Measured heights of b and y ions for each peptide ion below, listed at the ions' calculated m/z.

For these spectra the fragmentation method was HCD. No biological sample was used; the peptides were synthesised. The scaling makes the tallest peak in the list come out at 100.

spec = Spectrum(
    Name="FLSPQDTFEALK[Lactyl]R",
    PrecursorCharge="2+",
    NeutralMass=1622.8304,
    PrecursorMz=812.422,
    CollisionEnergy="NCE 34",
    mz=np.array([175.119,261.160,348.192,375.235,488.319,559.356,638.830,682.346,688.399,835.467,936.515,1051.542,1179.600,1276.653,1363.685]),
    relInt=np.array([67.1,37.1,18.2,16.0,13.0,36.7,66.9,7.3,33.3,44.0,54.5,100.0,51.6,75.7,47.6]),
    ion=["y1","b2","b3","y2","y3","y4","y10^2+","y11^2+","y5","y6","y7","y8","y9","y10","y11"]
)

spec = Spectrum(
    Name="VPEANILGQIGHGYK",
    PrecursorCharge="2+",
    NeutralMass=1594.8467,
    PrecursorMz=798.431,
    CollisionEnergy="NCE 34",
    mz=np.array([147.113,197.128,326.171,367.198,504.257,511.251,561.278,624.335,674.362,748.896,859.442,972.526,1035.583,1085.610,1199.653,1270.690,1399.733]),
    relInt=np.array([41.2,30.9,20.8,18.2,10.7,14.1,30.5,26.9,15.6,34.8,73.1,100.0,23.3,26.0,32.9,26.7,25.9]),
    ion=["y1","b2","b3","y3","y4","b5","y5","b6","y6","y14^2+","y8","y9","b10","y10","y11","y12","y13"]
)